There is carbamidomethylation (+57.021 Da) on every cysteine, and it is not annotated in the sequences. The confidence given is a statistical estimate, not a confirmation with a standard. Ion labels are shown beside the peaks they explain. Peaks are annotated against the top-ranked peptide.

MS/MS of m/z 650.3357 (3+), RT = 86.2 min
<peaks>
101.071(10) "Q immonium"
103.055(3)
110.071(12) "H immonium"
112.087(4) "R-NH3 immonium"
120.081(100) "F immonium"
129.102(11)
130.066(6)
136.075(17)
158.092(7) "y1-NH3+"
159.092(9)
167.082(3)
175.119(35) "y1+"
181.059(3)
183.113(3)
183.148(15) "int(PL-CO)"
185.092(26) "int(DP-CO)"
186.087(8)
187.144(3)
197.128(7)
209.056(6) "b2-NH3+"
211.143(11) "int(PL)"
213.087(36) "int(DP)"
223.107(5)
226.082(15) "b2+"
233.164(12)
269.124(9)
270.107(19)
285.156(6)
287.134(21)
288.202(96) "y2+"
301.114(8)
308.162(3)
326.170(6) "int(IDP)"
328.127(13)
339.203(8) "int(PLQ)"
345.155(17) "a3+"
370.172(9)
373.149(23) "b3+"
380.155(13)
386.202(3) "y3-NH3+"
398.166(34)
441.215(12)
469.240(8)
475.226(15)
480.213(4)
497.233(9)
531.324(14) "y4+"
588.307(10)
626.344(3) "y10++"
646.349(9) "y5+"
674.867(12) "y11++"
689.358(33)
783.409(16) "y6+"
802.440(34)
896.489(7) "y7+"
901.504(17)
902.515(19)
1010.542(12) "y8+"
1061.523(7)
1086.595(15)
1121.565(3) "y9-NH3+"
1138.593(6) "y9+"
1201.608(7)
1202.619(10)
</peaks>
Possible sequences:
1. (pyro)-QNFIDPLQNLHDKDLR	confident, 99%
PTMs: cyclisation to pyroglutamate on the N-terminus | Intensity explained: 55% | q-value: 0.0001 | Protein's organism: Felis catus | Observed mass: 1947.985 Da

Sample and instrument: Organism of origin: Felis catus. Recorded for this sample: material: brain tissue; health: healthy. The digesting enzyme was trypsin. Peptides were fragmented with HCD and the spectra were recorded on Q Exactive HF.